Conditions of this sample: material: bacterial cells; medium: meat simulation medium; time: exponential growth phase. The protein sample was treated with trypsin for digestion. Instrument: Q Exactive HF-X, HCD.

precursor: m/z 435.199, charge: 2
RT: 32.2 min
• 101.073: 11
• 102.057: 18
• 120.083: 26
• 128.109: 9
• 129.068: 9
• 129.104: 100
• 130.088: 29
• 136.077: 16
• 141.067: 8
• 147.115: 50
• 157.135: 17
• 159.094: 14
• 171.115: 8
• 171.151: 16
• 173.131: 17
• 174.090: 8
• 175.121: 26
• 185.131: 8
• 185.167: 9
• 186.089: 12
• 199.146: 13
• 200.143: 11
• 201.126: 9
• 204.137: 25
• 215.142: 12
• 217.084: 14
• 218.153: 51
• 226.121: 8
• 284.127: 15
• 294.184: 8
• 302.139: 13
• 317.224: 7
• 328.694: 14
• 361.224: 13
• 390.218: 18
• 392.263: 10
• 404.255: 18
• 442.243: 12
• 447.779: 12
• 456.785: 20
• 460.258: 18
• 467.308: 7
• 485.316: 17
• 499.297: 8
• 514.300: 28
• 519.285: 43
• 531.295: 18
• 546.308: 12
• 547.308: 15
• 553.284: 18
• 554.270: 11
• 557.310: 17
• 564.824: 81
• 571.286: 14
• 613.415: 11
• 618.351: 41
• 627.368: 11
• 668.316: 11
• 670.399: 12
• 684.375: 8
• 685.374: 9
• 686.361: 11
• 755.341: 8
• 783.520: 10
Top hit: NSDYWGK
Assignment confidence: 0.99
Cleavages seen: 6 of 6
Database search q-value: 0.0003
Residues the ladder does not order: none
Marked peaks: 129.104 is y1-H2O; 130.088 is y1-NH3; 136.077 is imm Y; 147.115 is y1; 159.094 is imm W; 174.090 is a2; 204.137 is y2; 390.218 is y3; 553.284 is y4; 668.316 is y5; 755.341 is y6
Probable co-eluting peptide: ANKQELVDSVAK/3 at m/z 434.58, with 186.089 is b2; 218.153 is y2; 317.224 is y3; 404.255 is y4; 442.243 is b4; 519.285 is y5; 571.286 is b5; 618.351 is y6; 684.375 is b6